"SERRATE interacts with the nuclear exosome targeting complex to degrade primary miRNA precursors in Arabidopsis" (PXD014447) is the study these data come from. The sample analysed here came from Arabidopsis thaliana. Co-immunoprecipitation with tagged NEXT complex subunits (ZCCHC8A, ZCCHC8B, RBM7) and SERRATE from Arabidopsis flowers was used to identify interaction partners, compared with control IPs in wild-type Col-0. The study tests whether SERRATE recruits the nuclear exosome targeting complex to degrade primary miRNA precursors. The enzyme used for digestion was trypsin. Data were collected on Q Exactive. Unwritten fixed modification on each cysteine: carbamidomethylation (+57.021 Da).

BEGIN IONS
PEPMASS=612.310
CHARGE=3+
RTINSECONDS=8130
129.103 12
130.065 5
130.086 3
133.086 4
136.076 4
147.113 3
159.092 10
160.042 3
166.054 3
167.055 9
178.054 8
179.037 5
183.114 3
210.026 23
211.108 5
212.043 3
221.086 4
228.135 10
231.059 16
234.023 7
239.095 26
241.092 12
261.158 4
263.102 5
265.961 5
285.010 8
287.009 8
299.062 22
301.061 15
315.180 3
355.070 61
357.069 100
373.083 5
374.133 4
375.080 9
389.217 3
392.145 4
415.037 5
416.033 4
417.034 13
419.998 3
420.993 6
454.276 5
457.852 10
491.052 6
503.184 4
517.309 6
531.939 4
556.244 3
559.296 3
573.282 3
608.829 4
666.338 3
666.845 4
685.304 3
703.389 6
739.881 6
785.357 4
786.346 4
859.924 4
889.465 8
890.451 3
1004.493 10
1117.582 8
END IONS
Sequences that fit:
1. VQEFDVLDWWKQNK (0.99)
PTMs: none
Chemical formula: C86H123N21O24
Theoretical neutral mass: 1833.9050 Da
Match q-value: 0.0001
Annotation:
129.103 → y1-18
159.092 → imm. W
228.135 → b2
1004.493 → y7
1117.582 → y8
889.465 → y6
739.881 → y11^2
703.389 → y5
517.309 → y4
211.108 → b2-17
261.158 → y2
666.845 → y10^2+i
608.829 → y9^2
859.924 → y13-17^2
559.296 → y8^2
666.338 → y10^2
130.086 → y1-17
147.113 → y1
389.217 → y3